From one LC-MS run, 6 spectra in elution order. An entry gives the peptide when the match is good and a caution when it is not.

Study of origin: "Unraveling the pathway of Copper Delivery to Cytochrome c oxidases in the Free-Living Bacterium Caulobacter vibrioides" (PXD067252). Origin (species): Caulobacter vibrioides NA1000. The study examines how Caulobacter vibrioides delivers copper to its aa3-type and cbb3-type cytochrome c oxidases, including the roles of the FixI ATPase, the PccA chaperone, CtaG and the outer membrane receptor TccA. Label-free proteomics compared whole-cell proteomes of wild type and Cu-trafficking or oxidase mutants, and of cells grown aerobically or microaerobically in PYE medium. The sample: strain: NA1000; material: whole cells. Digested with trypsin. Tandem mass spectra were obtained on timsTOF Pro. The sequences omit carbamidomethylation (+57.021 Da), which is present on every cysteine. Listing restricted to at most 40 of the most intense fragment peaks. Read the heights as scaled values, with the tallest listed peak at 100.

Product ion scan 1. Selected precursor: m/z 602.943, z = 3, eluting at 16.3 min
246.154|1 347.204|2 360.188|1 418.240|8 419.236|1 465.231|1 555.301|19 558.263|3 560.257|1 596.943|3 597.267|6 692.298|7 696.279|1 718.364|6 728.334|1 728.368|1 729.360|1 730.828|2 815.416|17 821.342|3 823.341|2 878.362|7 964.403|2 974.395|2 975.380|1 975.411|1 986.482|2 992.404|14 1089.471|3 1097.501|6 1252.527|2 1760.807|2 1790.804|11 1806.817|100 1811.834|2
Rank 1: QRYEDEGNPYHATAR 0.99
Elemental formula: C76H111N25O27
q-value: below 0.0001
Ions assigned: y2 +AR (246.154), y3 +T (347.204), y4 +A (418.240), y5 +H (555.301), y6 +Y (718.364), y7 +P (815.416), y8^2 +N (465.231), y9 +G (986.482), y10^2 +E (558.263), y14^3 (560.257), b5 (692.298), b6 +E (821.342), b7 +G (878.362), b8 +N (992.404), b9 +P (1089.471), b10 +Y (1252.527), y10-H2O (1097.501), b8-H2O (974.395), b8-NH3 (975.380), precursor-H2O^3 (596.943), precursor-NH3^3 (597.267), precursor (1806.817)

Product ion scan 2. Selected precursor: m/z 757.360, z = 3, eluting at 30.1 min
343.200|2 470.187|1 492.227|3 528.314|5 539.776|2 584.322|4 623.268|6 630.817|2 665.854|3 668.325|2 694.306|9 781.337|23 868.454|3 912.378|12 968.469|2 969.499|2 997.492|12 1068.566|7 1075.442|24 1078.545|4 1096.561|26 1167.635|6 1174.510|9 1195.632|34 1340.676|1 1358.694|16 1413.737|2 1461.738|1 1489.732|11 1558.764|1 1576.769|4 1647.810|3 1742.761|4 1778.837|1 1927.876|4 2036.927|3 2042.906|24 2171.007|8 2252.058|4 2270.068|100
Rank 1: VKDGKPQDEVVYMSAMEESK 0.99
Elemental formula: C96H156N24O35S2
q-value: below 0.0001
Ions assigned: y4 (492.227), y5 +M (623.268), y6 +A (694.306), y7 +S (781.337), y8 +M (912.378), y9 +Y (1075.442), y10 +V (1174.510), y15 (1742.761), y17 +GK (1927.876), y18 +D (2042.906), y19 +K (2171.007), b3 +VKD (343.200), b5 +GK (528.314), b8 +PQD (868.454), b9 +E (997.492), b10 +V (1096.561), b11 +V (1195.632), b12 +Y (1358.694), b13 +M (1489.732), b14 +S (1576.769), b15 +A (1647.810), b16 +M (1778.837), b18 +EE (2036.927), b10-H2O (1078.545), b10-H2O^2 (539.776), b12-H2O (1340.676), b14-H2O (1558.764), a9 (969.499), a10 (1068.566), a11 (1167.635), a13 (1461.738), precursor (2270.068), int PQDE (470.187), int PQDEVV (668.325)

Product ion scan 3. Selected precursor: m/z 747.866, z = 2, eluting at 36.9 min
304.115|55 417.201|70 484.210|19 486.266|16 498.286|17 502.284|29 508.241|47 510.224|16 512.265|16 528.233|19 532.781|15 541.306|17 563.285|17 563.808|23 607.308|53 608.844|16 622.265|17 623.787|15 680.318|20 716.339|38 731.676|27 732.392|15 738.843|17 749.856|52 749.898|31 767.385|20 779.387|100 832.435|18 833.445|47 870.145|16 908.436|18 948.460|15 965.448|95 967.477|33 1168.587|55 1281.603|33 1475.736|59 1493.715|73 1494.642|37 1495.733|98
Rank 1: LTSDLGETAVMAMR 0.90
Elemental formula: C61H107N17O22S2
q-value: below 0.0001
Ions assigned: y4 (508.241), y5 +V (607.308), y7 +TA (779.387), y8 +E (908.436), y9 +G (965.448), b4 (417.201), b7 +LGE (716.339), b5-H2O (512.265), int TSD (304.115)

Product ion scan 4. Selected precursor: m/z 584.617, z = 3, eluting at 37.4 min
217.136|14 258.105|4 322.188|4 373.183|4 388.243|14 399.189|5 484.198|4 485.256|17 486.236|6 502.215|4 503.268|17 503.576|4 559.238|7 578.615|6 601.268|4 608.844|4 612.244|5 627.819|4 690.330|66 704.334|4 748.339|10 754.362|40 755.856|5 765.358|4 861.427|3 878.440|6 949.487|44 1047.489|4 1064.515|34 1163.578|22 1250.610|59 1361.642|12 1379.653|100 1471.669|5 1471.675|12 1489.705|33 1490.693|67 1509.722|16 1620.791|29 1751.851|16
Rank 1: GEMLAVM(+15.99)GELGM(+15.99)KPEK 0.40; else another sequence or form 0.60
Ions assigned: y11 (1250.610), b7 (748.339), b10 +GEL (1047.489), b13 +GM(+15.99)K (1379.653), b13^2 (690.330), b13-H2O (1361.642), precursor-H2O^3 (578.615), precursor (1751.851)

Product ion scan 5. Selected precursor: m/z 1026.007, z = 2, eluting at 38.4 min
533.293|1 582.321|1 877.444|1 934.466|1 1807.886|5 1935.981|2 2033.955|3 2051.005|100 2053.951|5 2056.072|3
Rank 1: DKPLQSFDSVGGWTGITDK 0.90
Elemental formula: C91H139N23O31
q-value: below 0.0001
Ions assigned: y5 (533.293), y8 +GWT (877.444), y9 +G (934.466), y17 (1807.886), y18 +K (1935.981), b5 (582.321), precursor (2051.005)

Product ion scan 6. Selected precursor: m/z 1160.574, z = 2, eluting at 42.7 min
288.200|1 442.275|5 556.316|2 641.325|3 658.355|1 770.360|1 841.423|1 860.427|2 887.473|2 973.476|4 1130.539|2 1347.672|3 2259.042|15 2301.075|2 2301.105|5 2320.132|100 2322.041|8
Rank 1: SPLANSAFANPTFDSPFNPGLR 0.90
Elemental formula: C105H154N28O32
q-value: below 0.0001
Ions assigned: y2 +LR (288.200), y4 +PG (442.275), y5 +N (556.316), y8 +SPF (887.473), y12 (1347.672), b7 (641.325), b10 +FAN (973.476), b9-H2O (841.423), precursor (2320.132)